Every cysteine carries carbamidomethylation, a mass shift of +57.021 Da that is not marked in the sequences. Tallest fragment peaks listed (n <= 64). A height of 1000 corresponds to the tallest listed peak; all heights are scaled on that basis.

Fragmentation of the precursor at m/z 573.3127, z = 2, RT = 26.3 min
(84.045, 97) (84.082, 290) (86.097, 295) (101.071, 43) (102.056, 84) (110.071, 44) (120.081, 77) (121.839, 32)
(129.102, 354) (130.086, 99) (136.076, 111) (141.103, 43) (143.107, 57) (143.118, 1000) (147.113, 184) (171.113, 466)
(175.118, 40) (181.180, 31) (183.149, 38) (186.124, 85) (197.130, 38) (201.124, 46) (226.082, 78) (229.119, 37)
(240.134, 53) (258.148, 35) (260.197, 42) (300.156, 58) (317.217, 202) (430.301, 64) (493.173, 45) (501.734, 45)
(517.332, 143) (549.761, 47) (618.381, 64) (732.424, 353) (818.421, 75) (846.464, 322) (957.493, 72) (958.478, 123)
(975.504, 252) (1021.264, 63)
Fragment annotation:
mz,ion
147.113,y1 +K
260.197,y2 +I
317.217,y3 +G
430.301,y4 +I
517.332,y5 +S
618.381,y6 +T
732.424,y8 +GG
846.464,y9 +N
975.504,y10 +E
171.113,b2 +AV
300.156,b3 +E
129.102,y1-H2O
130.086,y1-NH3
957.493,y10-H2O
958.478,y10-NH3
143.118,a2
201.124,SI internal
229.119,VE internal
84.045,E-H2O immonium
84.082,K-NH3 immonium
86.097,L/I immonium
102.056,E immonium
Proposed peptide: AVENGGTSIGIK
Confidence in the match: 0.99
Theoretical neutral mass: 1144.6088 Da; Mass error: +1.8 ppm; Backbone bonds with an ion: 9 of 11; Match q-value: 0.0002; Protein: Proteasome subunit alpha type (PRE10, A0A1D8PQW1); Species: Candida albicans; Precursor neutral mass: 1144.611 Da

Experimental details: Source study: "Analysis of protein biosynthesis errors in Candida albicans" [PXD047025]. The specimen is from Candida albicans. Sample conditions: strain: T0; genotype: wild type; material: cells; medium: YPD; time: exponential phase (OD 1.0-1.5). The digest was prepared with trypsin. The instrument was Q Exactive.